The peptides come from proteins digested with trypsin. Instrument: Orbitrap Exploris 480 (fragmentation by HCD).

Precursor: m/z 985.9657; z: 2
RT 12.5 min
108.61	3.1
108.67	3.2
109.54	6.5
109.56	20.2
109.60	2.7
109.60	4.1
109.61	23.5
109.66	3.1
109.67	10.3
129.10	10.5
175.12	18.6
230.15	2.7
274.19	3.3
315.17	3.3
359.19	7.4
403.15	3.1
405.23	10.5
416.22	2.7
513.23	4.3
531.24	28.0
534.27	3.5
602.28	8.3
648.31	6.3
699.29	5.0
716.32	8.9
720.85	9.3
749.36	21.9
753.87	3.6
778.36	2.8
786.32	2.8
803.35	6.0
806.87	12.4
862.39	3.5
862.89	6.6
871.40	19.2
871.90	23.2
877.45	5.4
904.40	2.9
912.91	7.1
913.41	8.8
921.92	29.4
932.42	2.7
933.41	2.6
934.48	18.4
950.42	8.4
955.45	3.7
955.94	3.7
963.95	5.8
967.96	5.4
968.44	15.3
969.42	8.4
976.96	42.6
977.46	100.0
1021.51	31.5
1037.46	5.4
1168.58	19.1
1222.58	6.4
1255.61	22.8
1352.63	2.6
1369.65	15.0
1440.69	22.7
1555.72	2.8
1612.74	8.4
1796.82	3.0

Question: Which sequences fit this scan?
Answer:
  KTEGDANSFSGKTNEMVR - secure

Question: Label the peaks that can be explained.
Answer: 175.12 -> y1 | 230.15 -> b2 | 274.19 -> y2 | 359.19 -> b3 | 403.15 -> internal TEGD | 405.23 -> y3 | 513.23 -> b5-H2O | 531.24 -> b5 | 534.27 -> y4 | 602.28 -> b6 | 648.31 -> y5 | 699.29 -> b7-NH3 | 716.32 -> b7 | 720.85 -> y13^2 | 749.36 -> y6 | 778.36 -> y14^2 | 786.32 -> b8-NH3 | 803.35 -> b8 | 806.87 -> y15^2 | 862.39 -> y16-H2O^2 | 862.89 -> y16-NH3^2 | 871.40 -> y16^2 | 871.90 -> y16^2 iso1 | 877.45 -> y7 | 912.91 -> y17-H2O^2 | 913.41 -> y17-H2O^2 iso1 | 921.92 -> y17^2 | 932.42 -> b9-H2O | 934.48 -> y8 | 950.42 -> b9 | 976.96 -> prec-H2O^2 | 977.46 -> prec-NH3^2 | 1021.51 -> y9 | 1168.58 -> y10 | 1222.58 -> b12 | 1255.61 -> y11 | 1352.63 -> y12-NH3 | 1369.65 -> y12 | 1440.69 -> y13 | 1555.72 -> y14 | 1612.74 -> y15 | 1796.82 -> b17

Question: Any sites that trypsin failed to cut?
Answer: The count is 2, after K1 and K12.

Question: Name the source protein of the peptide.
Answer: Cell division protein FtsA (ftsA, B2ULV3), residues 258 to 275.